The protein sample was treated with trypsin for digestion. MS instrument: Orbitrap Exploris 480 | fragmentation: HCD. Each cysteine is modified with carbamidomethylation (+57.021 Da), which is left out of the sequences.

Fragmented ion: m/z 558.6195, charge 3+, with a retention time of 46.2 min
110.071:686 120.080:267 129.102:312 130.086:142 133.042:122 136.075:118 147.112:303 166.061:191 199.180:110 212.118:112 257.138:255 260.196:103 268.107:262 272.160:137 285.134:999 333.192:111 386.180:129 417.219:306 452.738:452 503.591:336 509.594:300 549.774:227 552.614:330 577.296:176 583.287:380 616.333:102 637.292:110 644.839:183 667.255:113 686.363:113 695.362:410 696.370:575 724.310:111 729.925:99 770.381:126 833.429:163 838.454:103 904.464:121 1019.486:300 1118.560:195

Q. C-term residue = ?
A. Lysine, symbol K.

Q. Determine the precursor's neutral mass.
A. 1672.837 Da, from (m/z − 1.00728) × 3.

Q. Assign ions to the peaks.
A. imm. H = 110.071, imm. F = 120.080, y(1)-H2O = 129.102, y(1)-NH3 = 130.086, imm. C(cam) = 133.042, imm. Y = 136.075, y(1) = 147.112, a(2) = 257.138, y(2) = 260.196, TGL internal = 272.160, b(2) = 285.134, b(3) = 386.180, y(6)++ = 417.219, y(7)++ = 452.738, y(13)+++ = 509.594, precursor-H2O+++ = 552.614, y(4) = 583.287, y(10)++ = 616.333, y(11)++ = 644.839, y(12)-H2O++ = 686.363, y(12)++ = 695.362, y(5) = 696.370, b(7) = 770.381, y(6) = 833.429, y(7) = 904.464, y(8) = 1019.486, y(9) = 1118.560

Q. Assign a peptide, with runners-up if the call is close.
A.
#1 FHTGLVDAHLYCLK | 99%